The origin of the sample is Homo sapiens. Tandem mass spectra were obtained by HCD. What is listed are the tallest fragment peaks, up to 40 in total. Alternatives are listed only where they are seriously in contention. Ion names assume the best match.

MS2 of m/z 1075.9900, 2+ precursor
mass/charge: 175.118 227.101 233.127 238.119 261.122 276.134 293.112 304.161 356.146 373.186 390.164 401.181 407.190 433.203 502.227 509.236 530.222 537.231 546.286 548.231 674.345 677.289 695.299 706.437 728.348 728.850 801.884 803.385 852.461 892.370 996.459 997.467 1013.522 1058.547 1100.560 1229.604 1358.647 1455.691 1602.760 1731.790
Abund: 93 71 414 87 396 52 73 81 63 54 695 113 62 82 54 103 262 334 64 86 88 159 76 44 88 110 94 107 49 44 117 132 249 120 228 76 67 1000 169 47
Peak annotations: 175.118 [y1 +R] | 304.161 [y2 +E] | 433.203 [y3 +E] | 546.286 [y4 +L] | 674.345 [y5 +Q] | 803.385 [y6 +E] | 1013.522 [y8 +PI] | 1100.560 [y9 +S] | 1229.604 [y10 +E] | 1358.647 [y11 +E] | 1455.691 [y12 +P] | 728.348 [y12++] | 1602.760 [y13 +F] | 801.884 [y13++] | 1731.790 [y14 +E] | 996.459 [y16++ +PY] | 548.231 [b5] | 695.299 [b6 +F] | 238.119 [b3-H2O] | 401.181 [b4-H2O] | 530.222 [b5-H2O] | 677.289 [b6-H2O] | 227.101 [internal-PE] | 233.127 [internal-PY-CO] | 261.122 [internal-PY] | 293.112 [internal-YE] | 356.146 [internal-PEE] | 390.164 [internal-PYE] | 537.231 [internal-PYEF] | 728.850 [y12++ 13C]
Call: SAPYEFPEESPIEQLEER via the M+1 peak, fairly confident, 90%
Calculated mass: 2148.9851 Da
Intensity explained: 89%
Bonds covered: 14 of 17
Source protein: AMP deaminase 2 (AMPD2, Q01433)
Residues: 88-105